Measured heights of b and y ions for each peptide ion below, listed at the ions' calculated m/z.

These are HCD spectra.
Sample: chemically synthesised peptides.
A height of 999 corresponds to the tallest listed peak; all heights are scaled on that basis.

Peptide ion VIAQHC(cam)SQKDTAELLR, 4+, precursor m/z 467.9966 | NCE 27
```text
175.119:40 [y(1)]
213.160:110 [b(2)]
288.203:40 [y(2)]
401.287:70 [y(3)]
473.272:30 [y(8)++]
486.577:160 [y(12)+++]
529.263:30 [y(13)+++]
530.330:110 [y(4)]
552.942:999 [y(14)+++]
580.817:40 [y(10)++]
590.637:490 [y(15)+++]
601.367:100 [y(5)]
660.832:130 [y(11)++]
702.414:90 [y(6)]
729.362:290 [y(12)++]
793.391:30 [y(13)++]
817.441:110 [y(7)]
828.910:30 [y(14)++]
945.536:20 [y(8)]
```

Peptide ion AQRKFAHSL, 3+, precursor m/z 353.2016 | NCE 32
```text
110.071:999 [H immonium]
132.102:370 [y(1)]
200.103:80 [b(2)]
219.134:270 [y(2)]
316.187:40 [b(5)++]
351.700:30 [y(6)++]
356.204:160 [b(3)]
420.235:739 [b(7)++]
427.230:60 [y(4)]
429.751:70 [y(7)++]
463.751:90 [b(8)++]
484.299:110 [b(4)]
493.780:60 [y(8)++]
574.298:20 [y(5)]
631.367:170 [b(5)]
702.405:130 [b(6)]
```

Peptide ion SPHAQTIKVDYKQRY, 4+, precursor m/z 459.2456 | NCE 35
```text
182.081:210 [y(1)]
185.092:170 [b(2)]
261.127:20 [b(5)++]
297.672:320 [y(4)++]
311.651:20 [b(6)++]
322.151:80 [b(3)]
338.182:120 [y(2)]
379.203:989 [y(5)++]
393.188:60 [b(4)]
436.717:70 [y(6)++]
438.579:10 [y(10)+++]
466.241:999 [y(3)]
481.775:30 [b(9)++]
486.251:110 [y(7)++]
504.944:10 [y(12)+++]
521.247:50 [b(5)]
539.288:60 [b(10)++]
550.298:250 [y(8)++]
550.630:240 [y(13)+++]
551.634:10 [b(14)+++]
582.981:10 [y(14)+++]
594.336:350 [y(4)]
606.840:40 [y(9)++]
622.294:60 [b(6)]
657.364:60 [y(10)++]
721.394:20 [y(11)++]
735.378:50 [b(7)]
756.912:50 [y(12)++]
757.399:170 [y(5)]
872.426:150 [y(6)]
971.495:100 [y(7)]
1099.589:40 [y(8)]
```

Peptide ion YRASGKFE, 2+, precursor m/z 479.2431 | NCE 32
```text
148.060:180 [y(1)]
295.129:370 [y(2)]
320.172:50 [b(2)]
332.182:90 [b(6)++]
391.209:20 [b(3)]
397.711:20 [y(7)++]
405.716:480 [b(7)++]
423.224:10 [y(3)]
478.241:50 [b(4)]
535.262:290 [b(5)]
638.314:30 [y(6)]
663.357:999 [b(6)]
810.426:50 [b(7)]
```

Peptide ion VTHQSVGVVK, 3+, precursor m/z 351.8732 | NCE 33
```text
147.113:999 [y(1)]
173.128:90 [y(3)++]
246.181:589 [y(2)]
338.182:130 [b(3)]
402.271:529 [y(4)]
427.248:110 [y(8)++]
501.340:100 [y(5)]
553.273:160 [b(5)]
588.372:80 [y(6)]
709.363:150 [b(7)]
716.430:160 [y(7)]
```